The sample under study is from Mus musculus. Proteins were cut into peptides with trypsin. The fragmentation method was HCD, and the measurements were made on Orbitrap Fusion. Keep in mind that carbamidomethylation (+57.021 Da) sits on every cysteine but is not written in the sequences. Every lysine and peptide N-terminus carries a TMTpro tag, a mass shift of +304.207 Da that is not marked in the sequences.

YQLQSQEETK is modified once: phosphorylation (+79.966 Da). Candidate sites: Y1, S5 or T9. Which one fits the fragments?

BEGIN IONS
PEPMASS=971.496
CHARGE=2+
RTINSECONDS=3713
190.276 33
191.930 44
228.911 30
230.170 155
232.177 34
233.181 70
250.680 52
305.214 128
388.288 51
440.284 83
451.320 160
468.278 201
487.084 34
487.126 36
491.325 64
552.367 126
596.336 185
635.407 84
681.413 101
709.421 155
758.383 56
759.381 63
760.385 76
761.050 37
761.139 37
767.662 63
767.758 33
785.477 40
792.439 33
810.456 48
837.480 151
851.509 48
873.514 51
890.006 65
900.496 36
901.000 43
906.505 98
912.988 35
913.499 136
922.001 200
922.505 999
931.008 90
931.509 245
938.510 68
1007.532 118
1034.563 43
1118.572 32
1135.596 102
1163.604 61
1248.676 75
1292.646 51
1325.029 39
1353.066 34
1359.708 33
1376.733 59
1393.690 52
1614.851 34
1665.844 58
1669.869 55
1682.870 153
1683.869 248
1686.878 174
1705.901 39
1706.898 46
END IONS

Modification site S5, peptide YQLQS[+79.9663]QEETK. Take b1 at 468.278, b2 at 596.336 and b3 at 709.421: this evidence fits S5 and not Y1. Judged by y2 at 552.367, y4 at 810.456 and y5 at 938.510, the fit is to S5 and not to T9.

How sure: high
Peak annotations:
tag ion 305.21
a1 440.28
y1 451.32
b1 468.28
y2 552.37
b2 596.34
y3 681.41
b3 709.42
y4-H2O 792.44
y4 810.46
b4 837.48
b5-H3PO4 906.51
p-H3PO4 2+ 922.51
y5 938.51
y6-H3PO4 1007.53
b6-H3PO4 1034.56
y7-H3PO4 1135.60
b7-H3PO4 1163.60
y8-H3PO4 1248.68
b8-H3PO4 1292.65
y9-H3PO4 1376.73
b9-H3PO4 1393.69